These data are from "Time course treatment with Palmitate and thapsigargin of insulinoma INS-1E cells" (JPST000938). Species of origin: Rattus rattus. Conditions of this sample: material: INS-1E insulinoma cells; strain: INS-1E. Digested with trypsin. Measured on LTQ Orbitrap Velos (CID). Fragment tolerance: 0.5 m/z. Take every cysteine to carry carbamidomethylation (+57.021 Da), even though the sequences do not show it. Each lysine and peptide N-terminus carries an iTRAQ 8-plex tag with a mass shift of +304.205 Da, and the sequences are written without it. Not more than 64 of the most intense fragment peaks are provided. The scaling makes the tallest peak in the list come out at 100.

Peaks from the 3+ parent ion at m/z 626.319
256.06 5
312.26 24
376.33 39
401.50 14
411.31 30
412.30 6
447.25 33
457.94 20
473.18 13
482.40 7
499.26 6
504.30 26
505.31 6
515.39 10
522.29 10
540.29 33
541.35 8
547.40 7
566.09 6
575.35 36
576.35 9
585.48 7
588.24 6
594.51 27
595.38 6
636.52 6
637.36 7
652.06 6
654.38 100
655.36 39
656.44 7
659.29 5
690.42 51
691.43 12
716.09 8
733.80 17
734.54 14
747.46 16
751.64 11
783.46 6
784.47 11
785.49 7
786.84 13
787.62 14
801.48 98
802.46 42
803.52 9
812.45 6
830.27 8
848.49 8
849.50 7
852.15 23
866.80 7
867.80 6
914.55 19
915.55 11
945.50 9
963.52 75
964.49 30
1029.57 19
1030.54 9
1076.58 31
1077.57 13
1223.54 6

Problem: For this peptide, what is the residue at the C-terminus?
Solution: R, arginine.

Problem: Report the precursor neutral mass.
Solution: Result 1875.935 Da; calc: (m/z − 1.00728) × 3.

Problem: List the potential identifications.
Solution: AAGADGTDLFNEVHR
Confidence in the match: firm

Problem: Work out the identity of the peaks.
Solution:
| m/z | ion |
|---|---|
| 312.26 | y2 |
| 376.33 | b1 |
| 401.50 | y6++ |
| 411.31 | y3 |
| 412.30 | y3 isotope |
| 447.25 | b2 |
| 457.94 | y7++ |
| 473.18 | b8-H2O++ |
| 482.40 | b8++ |
| 504.30 | b3 |
| 505.31 | b3 isotope |
| 515.39 | y8++ |
| 522.29 | y4-H2O |
| 540.29 | y4 |
| 541.35 | y4 isotope |
| 547.40 | a4 |
| 566.09 | y9++ |
| 575.35 | b4 |
| 576.35 | b4 isotope |
| 585.48 | y10-H2O++ |
| 594.51 | y10++ |
| 637.36 | y5-NH3 |
| 652.06 | y11++ |
| 654.38 | y5 |
| 655.36 | y5 isotope |
| 690.42 | b5 |
| 691.43 | b5 isotope |
| 716.09 | y13++ |
| 733.80 | b12++ |
| 747.46 | b6 |
| 751.64 | y14++ |
| 784.47 | y6-NH3 |
| 785.49 | y6-NH3 isotope |
| 801.48 | y6 |
| 802.46 | y6 isotope |
| 848.49 | b7 |
| 852.15 | b14++ |
| 914.55 | y7 |
| 915.55 | y7 isotope |
| 945.50 | b8-H2O |
| 963.52 | b8 |
| 964.49 | b8 isotope |
| 1029.57 | y8 |
| 1030.54 | y8 isotope |
| 1076.58 | b9 |
| 1077.57 | b9 isotope |
| 1223.54 | b10 |

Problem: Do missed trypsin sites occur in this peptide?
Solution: Zero missed sites.

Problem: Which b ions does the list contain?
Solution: b1, b2, b3, b4, b5, b6, b7, b8, b9, b10, b12 and b14.